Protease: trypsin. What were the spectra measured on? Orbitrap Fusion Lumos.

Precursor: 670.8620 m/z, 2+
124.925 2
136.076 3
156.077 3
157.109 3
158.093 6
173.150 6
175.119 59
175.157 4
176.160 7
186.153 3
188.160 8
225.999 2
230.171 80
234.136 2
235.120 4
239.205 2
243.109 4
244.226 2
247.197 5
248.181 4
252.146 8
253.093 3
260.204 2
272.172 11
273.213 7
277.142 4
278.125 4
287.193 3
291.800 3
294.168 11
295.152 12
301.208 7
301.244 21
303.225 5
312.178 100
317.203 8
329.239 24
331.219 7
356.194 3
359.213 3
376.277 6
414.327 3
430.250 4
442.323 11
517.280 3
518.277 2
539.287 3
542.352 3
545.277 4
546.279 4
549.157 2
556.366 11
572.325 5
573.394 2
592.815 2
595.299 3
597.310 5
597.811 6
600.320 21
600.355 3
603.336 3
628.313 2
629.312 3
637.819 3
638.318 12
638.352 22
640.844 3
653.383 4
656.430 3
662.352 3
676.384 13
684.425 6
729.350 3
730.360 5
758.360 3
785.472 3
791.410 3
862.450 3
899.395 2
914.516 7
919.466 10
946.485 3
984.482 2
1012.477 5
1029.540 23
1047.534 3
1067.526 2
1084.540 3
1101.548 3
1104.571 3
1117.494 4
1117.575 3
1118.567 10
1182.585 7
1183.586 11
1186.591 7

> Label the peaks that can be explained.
{"y1": 175.12, "y2": 312.18, "y7": 899.40, "y8": 1012.48, "b1": 329.24, "b2": 442.32, "b3": 556.37, "b4": 684.43, "b5": 785.47, "b6": 914.52, "b7": 1029.54, "y1-H2O": 157.11, "y1-NH3": 158.09, "y2-H2O": 294.17, "y2-NH3": 295.15, "a1": 301.24, "a2": 414.33, "a4": 656.43, "parent-NH3^2": 662.35, "int LNQ": 356.19, "intact tag": 230.17}

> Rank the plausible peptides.
[TMT6plex]-VLNQTEDHR, 0.99

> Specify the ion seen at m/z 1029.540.
That peak, m/z 1029.540, is b7: the first 7 residues (VLNQTED), charge 1+.

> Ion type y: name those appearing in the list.
y1, y2, y7 and y8.

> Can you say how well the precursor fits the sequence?
The deviation from the calculated m/z of 670.8596 is +3.5 ppm.

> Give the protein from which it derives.
V-type proton ATPase 116 kDa subunit a 1 (Atp6v0a1, Q9Z1G4), residues 278 to 286.